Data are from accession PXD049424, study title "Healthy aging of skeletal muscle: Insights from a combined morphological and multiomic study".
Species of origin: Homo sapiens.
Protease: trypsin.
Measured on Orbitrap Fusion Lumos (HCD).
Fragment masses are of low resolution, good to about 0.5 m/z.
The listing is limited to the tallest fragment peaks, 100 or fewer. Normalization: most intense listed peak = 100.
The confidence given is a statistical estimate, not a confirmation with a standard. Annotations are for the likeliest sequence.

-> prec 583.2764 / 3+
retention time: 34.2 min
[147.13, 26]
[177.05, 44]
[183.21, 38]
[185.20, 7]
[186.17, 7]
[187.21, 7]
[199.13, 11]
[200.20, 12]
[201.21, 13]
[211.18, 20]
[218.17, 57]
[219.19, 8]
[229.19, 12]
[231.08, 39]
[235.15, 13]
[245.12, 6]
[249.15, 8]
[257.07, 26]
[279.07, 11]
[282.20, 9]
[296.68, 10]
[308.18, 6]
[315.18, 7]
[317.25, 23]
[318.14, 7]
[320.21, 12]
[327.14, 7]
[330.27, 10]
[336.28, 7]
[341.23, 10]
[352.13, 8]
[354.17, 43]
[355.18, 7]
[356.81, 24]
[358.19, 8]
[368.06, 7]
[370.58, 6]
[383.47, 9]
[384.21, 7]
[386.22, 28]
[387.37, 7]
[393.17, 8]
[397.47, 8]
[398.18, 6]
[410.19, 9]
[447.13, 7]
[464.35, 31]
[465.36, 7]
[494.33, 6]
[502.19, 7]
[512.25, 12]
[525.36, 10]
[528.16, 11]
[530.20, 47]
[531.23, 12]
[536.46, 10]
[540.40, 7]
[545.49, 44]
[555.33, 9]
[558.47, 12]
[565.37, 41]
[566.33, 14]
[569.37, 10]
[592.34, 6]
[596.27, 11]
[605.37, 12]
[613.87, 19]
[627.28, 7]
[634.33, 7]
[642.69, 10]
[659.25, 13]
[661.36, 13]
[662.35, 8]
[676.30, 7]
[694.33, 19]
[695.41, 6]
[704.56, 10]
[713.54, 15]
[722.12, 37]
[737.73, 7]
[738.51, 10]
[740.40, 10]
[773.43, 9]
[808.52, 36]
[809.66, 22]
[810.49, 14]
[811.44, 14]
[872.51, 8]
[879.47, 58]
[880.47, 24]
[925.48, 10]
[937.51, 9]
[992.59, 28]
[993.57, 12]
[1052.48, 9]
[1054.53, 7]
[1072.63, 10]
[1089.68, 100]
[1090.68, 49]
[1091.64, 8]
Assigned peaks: 1089.68 y10, 879.47 y8, 218.17 y2, 1090.68 y10 M+1, 545.49 y10^2+, 565.37 y5, 808.52 y7, 464.35 y4, 992.59 y9, 147.13 y1, 880.47 y8 M+1, 317.25 y3, 809.66 y7 M+1, 613.87 y11^2+, 694.33 y6, 566.33 y5 M+1, 659.25 b3, 993.57 y9 M+1, 200.20 y2-18, 1072.63 y10-17, 330.27 b3^2+, 1054.53 b7, 465.36 y4 M+1, 695.41 y6 M+1, 592.34 b8^2+
Peptide call: C[Glutathione]LHPLANETFVAK [0.85]
Theoretical neutral mass: 1746.8069 Da
Error: +0.3 ppm
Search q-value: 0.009
From protein: Four and a half LIM domains protein 1 (FHL1, Q13642)
Position in protein: 71-83